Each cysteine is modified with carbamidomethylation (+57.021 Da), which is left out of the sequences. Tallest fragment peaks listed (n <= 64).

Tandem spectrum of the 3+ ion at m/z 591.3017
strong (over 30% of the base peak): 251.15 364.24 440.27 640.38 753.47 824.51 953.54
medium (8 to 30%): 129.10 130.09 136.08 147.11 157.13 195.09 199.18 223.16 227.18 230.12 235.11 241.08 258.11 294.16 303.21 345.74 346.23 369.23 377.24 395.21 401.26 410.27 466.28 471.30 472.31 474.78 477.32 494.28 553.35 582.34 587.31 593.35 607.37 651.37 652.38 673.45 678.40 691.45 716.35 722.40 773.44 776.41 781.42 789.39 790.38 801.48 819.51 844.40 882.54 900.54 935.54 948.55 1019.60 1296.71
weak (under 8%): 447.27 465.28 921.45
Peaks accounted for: y1 147.11, y6 652.38, y7 781.42, b7 844.40, b3-NH3 294.16
Call: RPGEFEQFESTIGFK (60%)
Observed mass: 1770.883 Da

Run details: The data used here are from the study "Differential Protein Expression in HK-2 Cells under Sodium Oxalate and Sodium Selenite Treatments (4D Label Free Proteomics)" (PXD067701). The sample material stems from Homo sapiens. The digest was prepared with trypsin. The mass spectrometer used was Q Exactive, with HCD as the fragmentation method.